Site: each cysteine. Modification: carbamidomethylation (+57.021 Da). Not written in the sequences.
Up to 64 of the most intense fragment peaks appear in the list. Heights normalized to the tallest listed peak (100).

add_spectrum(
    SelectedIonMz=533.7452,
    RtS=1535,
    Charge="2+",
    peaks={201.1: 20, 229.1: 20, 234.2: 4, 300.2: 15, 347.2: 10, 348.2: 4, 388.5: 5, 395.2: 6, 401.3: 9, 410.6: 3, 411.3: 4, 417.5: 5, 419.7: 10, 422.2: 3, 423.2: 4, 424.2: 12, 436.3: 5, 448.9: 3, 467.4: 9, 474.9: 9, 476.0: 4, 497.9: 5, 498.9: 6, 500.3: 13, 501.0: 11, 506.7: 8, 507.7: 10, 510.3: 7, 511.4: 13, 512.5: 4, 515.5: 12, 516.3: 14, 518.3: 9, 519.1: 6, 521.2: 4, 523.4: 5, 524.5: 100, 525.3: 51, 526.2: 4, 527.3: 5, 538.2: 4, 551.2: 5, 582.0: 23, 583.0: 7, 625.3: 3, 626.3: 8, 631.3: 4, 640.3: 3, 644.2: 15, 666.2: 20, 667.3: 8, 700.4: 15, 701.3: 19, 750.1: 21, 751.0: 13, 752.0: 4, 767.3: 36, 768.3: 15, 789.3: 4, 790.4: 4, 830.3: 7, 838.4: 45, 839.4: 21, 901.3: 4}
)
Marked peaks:
y3: 436.3
y4: 551.2
y5: 666.2
y6: 767.3
y7: 838.4
y7++: 419.7
b2: 229.1
b3: 300.2
b4: 401.3
b5: 516.3
b6: 631.3
a2: 201.1
precursor-H2O++: 524.5
y5 isotope: 667.3
y6 isotope: 768.3
y7 isotope: 839.4
Putative IDs:
  DLATDDFNR (almost certain, 99%)
Mass error: +2.9 ppm; Backbone bonds with an ion: 5 of 8; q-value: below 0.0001; Neutral mass: 1065.476 Da; Order taken from the database: D1-L2, F7-R9

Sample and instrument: Derived from Eubacterium limosum. The sample: strain: ATCC 8486; genome: CP019962.1; material: cells; treatment: gamma-butyrobetaine as growth substrate; dose: 50 mM; medium: defined anaerobic low salt medium. Proteins were digested with trypsin. Instrument used: Orbitrap Fusion. Low-resolution MS/MS; allow 0.5 m/z on fragment masses.